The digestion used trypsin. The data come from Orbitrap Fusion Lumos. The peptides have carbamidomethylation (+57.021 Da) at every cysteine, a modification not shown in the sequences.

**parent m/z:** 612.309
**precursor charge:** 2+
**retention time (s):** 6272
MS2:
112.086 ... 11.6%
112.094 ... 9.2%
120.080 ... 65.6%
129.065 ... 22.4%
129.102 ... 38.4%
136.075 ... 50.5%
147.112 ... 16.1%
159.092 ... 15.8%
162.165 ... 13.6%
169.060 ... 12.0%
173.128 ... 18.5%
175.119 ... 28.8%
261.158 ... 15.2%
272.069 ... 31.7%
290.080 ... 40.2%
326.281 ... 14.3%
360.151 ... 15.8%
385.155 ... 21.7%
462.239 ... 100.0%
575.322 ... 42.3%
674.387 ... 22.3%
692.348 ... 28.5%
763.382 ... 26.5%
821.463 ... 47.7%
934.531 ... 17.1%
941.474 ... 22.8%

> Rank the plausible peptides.
#1 ECIFVIPSMK	firm, 99%

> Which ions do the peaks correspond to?
imm F at 120.08; y1-H2O at 129.10; y1 at 147.11; int IF at 261.16; b2-H2O at 272.07; b2 at 290.08; b3-H2O at 385.16; y4 at 462.24; y5 at 575.32; y6 at 674.39; y7 at 821.46; y8 at 934.53

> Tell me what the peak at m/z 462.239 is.
The signal at m/z 462.239 corresponds to y4, namely the last 4 residues (PSMK), charge 1+.

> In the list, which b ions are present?
b2.

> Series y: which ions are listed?
y1, y4, y5, y6, y7 and y8.